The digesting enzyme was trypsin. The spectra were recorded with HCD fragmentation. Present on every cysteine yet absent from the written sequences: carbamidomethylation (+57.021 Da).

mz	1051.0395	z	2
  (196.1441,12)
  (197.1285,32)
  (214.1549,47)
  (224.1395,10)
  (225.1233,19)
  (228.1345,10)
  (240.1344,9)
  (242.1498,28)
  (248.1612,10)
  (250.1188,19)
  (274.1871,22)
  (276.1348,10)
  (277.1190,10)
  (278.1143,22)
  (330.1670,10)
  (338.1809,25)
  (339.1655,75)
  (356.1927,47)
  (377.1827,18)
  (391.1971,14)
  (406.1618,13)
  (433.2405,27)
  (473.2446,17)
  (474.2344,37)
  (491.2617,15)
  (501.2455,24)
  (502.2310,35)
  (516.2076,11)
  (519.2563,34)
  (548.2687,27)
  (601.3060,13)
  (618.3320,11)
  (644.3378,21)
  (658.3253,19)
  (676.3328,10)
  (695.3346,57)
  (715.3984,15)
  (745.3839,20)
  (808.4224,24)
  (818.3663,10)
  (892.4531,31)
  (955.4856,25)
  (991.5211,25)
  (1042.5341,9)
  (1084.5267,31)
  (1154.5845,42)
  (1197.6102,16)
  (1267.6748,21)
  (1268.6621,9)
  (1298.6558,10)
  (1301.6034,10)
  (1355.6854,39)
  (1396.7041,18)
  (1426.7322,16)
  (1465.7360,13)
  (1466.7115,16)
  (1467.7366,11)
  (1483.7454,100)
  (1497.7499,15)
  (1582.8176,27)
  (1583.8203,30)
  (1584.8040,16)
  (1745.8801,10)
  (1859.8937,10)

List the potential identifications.
QINYVGAGTIEFIFDNATK
Estimated confidence: fairly confident

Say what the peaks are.
1483.7454 → y14
339.1655 → b3-17
695.3346 → y6
214.1549 → a2
356.1927 → b3
1355.6854 → y12
502.2310 → b4-17
519.2563 → b4
1084.5267 → y9
1583.8203 → y15 M+1
242.1498 → b2
1582.8176 → y15
433.2405 → y4
548.2687 → y5
338.1809 → b3-18
955.4856 → y8
501.2455 → b4-18
808.4224 → y7
278.1143 → internal NY
225.1233 → b2-17
250.1188 → internal NY-28
658.3253 → b6-17
377.1827 → internal NYV
1426.7322 → y13
1466.7115 → y14-17
1197.6102 → y10
491.2617 → a4
391.1971 → internal INY
601.3060 → b5-17
1465.7360 → y14-18
618.3320 → b5
277.1190 → internal EF
1859.8937 → y17
1298.6558 → y11
228.1345 → internal IN
1745.8801 → y16
224.1395 → b2-18
248.1612 → y2
1042.5341 → precursor-17(2+)

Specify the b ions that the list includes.
b2, b3, b4 and b5.

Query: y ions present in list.
y2, y4, y5, y6, y7, y8, y9, y10, y11, y12, y13, y14, y15, y16 and y17.

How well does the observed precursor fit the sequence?
Calc. m/z 1051.0337, error +5.6 ppm.